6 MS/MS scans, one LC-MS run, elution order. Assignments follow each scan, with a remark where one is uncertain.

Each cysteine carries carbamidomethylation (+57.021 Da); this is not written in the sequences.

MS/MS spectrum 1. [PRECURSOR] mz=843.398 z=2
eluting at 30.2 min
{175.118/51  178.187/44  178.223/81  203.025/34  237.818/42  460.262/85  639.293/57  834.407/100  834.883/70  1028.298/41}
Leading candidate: MELHQLTEEDRER - probable
PTMs: none | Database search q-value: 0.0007 | Neutral mass: 1684.781 Da | Order not fixed by the main ion series: M1-Q5, L6-D10, R11-E12
Fragment matches: y1 at 175.118, y3 at 460.262, b5 at 639.293, prec-H2O++ at 834.407, prec-NH3++ at 834.883

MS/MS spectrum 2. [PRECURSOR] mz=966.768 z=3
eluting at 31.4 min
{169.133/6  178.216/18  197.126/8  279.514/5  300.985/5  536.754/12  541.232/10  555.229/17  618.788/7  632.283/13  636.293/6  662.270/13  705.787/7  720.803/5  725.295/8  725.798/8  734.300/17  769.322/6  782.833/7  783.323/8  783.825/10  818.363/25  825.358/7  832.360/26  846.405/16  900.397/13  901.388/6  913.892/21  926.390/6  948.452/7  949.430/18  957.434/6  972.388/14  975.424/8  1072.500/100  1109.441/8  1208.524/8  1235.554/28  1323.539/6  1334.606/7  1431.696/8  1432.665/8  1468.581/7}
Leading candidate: YGEGGHYHAHVDSGPVYPETICSHTK - probable
PTMs: only the fixed ones | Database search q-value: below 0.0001 | Neutral mass: 2897.282 Da | Order not fixed by the main ion series: Y1-A9, P18-E19, T20-I21, C22-K26
Fragment matches: int(PV-CO) at 169.133, int(PV) at 197.126, y9++ at 536.754, b10++ at 555.229, y5 at 632.283, b12++ at 662.270, b13++ at 705.787, b14-H2O++ at 725.295, b14-H2O++ 13C at 725.798, b14++ at 734.300, b15++ at 782.833, b16++ at 832.360, y7 at 846.405, b17++ at 913.892, y8-H2O at 957.434, b9 at 972.388, y9 at 1072.500, b10 at 1109.441, b11 at 1208.524, y10 at 1235.554, b12 at 1323.539, y11 at 1334.606, y12 at 1431.696

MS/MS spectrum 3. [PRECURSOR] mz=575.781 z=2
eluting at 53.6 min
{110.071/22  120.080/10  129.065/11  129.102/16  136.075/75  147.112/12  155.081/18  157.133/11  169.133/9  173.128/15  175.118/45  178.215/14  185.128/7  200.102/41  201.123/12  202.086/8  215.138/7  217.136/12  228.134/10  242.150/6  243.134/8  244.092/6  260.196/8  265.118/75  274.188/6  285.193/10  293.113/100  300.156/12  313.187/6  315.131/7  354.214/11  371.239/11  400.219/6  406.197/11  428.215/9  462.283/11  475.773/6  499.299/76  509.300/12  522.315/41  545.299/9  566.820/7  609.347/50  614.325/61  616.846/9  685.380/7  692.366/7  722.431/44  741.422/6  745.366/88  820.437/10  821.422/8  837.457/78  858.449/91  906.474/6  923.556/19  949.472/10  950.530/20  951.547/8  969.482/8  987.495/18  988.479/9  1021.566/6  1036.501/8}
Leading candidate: YEIMDGAPVR - secure
PTMs: none | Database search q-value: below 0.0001 | Neutral mass: 1149.547 Da | Order not fixed by the main ion series: G6-A7
Fragment matches: Imm-Y at 136.075, y1 at 175.118, int(EI-CO) at 215.138, int(EI) at 243.134, int(DGA) at 244.092, a2 at 265.118, y2 at 274.188, b2 at 293.113, y3-NH3 at 354.214, y3 at 371.239, b3 at 406.197, y5 at 499.299, y6 at 614.325, y7 at 745.366, y8 at 858.449, y9-H2O at 969.482, y9 at 987.495
Further peaks fit a co-eluting peptide: GAALDLSPLHR, charge 2, m/z 575.32; its peaks: b2 at 129.065, b3 at 200.102, b4 at 313.187, b5 at 428.215, y4 at 522.315, y5 at 609.347, y6 at 722.431, y7 at 837.457

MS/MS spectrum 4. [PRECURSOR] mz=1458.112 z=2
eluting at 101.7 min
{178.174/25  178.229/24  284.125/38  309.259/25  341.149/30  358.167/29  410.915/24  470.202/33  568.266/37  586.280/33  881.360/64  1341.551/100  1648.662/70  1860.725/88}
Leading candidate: QSAALDPADWPDGSYPTFDGSSNCNSR - uncertain
Neutral mass: 2914.209 Da
Fragment matches: int(DPA) at 284.125, b4-NH3 at 341.149, b4 at 358.167, int(PADW) at 470.202, b6-H2O at 568.266, b6 at 586.280, y8 at 881.360, y12 at 1341.551, y15 at 1648.662, y17 at 1860.725

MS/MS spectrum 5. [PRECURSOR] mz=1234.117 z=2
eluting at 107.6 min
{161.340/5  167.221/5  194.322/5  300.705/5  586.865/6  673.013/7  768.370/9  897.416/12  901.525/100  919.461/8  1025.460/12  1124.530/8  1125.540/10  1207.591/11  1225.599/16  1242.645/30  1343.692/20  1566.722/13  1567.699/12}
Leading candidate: GLTMLDHEQVTPEDPGAQFLIR - probable
PTMs: none | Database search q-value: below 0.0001 | Neutral mass: 2466.219 Da | Order not fixed by the main ion series: G1-H7, P12-D14, P15-R22
Fragment matches: b7 at 768.370, b8 at 897.416, y8 at 901.525, b9 at 1025.460, b10 at 1124.530, b10 13C at 1125.540, b11-H2O at 1207.591, b11 at 1225.599, y11 at 1242.645, y12 at 1343.692, b14 at 1566.722

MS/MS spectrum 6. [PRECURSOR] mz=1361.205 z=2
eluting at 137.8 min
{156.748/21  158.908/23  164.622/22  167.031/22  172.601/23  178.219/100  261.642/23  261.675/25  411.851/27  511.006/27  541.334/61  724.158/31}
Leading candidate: FPLDNDLCIAVQFGHLPATAPPVTK - uncertain
Neutral mass: 2720.395 Da
Fragment matches: y5 at 541.334

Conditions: The sample analysed here came from Homo sapiens. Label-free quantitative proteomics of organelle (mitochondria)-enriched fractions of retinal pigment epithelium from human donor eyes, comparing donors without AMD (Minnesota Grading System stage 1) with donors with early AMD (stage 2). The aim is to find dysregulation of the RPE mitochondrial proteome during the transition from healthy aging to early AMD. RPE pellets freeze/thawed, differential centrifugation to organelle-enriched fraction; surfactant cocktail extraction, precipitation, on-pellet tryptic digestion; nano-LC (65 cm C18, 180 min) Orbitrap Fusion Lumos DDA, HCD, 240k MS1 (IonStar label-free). Experimental condition: material: retinal pigment epithelium, organelle-enriched fraction; clinical group: no AMD (Minnesota Grading System stage 1). Cleaved with trypsin. Instrument | Orbitrap Fusion Lumos.